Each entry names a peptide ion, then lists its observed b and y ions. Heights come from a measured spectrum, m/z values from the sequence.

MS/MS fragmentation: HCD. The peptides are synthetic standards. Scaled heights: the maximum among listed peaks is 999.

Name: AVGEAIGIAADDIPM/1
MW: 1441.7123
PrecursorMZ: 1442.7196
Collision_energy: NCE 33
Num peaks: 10
171.113 170 b2
228.134 74 b3
247.111 349 y2
357.177 524 b4
428.214 999 b5
541.298 589 b6
598.320 859 b7
711.404 401 b8
782.441 171 b9
1083.532 131 b12

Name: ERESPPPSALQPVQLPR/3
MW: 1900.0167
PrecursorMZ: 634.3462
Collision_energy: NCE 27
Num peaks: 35
175.119 8 y1
272.172 46 y2
286.151 20 b2
300.143 36 b5 2+
306.695 6 y5 2+
348.669 82 b6 2+
355.221 188 y6 2+
385.256 31 y3
397.196 35 b7 2+
419.251 13 y7 2+
440.712 42 b8 2+
475.793 4 y8 2+
476.230 235 b9 2+
502.226 48 b4
513.314 65 y4
532.772 105 b10 2+
596.801 62 b11 2+
599.278 17 b5
612.383 38 y5
645.328 9 b12 2+
651.880 9 y12 2+
696.331 18 b6
700.406 6 y13 2+
709.436 999 y6
758.891 5 b14 2+
815.433 5 b15 2+
837.494 152 y7
880.416 50 b8
950.578 25 y8
951.453 283 b9
1021.615 8 y9
1064.537 105 b10
1108.647 9 y10
1192.596 81 b11
1205.700 12 y11

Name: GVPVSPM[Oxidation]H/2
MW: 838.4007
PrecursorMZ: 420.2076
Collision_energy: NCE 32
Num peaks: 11
156.077 491 y1
157.097 124 b2
244.102 5 y4 2+
254.150 22 b3
303.112 230 y2
342.163 786 y6 2+
353.218 5 b4
400.165 714 y3
487.197 999 y4
586.265 309 y5
683.318 193 y6